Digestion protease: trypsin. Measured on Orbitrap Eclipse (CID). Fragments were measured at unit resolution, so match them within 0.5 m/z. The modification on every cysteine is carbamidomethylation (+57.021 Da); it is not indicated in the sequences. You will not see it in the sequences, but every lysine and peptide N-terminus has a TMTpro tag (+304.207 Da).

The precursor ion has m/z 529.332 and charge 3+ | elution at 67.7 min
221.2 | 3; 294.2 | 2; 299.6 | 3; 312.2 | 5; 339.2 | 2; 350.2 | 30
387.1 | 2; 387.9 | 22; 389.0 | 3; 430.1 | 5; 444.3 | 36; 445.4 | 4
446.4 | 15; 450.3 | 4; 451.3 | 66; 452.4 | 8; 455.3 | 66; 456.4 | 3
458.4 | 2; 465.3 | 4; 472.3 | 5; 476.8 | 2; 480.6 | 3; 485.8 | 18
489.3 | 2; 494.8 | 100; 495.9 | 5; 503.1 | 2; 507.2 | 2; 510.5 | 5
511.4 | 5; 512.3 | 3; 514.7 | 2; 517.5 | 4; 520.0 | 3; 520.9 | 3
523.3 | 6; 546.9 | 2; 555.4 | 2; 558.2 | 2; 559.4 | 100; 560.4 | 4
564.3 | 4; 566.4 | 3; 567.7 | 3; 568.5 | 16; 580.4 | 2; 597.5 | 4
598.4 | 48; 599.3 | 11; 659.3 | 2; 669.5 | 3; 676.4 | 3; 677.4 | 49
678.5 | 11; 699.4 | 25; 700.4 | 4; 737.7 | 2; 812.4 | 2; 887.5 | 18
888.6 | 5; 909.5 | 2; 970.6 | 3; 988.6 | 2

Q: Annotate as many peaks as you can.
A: 451.3 [y1], 598.4 [y2], 699.4 [y3], 350.2 [y3^2], 812.4 [y4], 909.5 [y5], 455.3 [y5^2], 564.3 [b3], 677.4 [b4], 387.9 [b5^2], 887.5 [b6], 444.3 [b6^2], 988.6 [b7], 494.8 [b7^2], 568.5 [b8^2], 446.4 [y5-H2O^2], 970.6 [b7-H2O], 485.8 [b7-H2O^2], 559.4 [b8-H2O^2], 452.4 [y1 iso1], 599.3 [y2 iso1], 678.5 [b4 iso1], 700.4 [y3 iso1], 888.6 [b6 iso1]

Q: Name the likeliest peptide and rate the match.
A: SATLPITFK
Confidence: 99%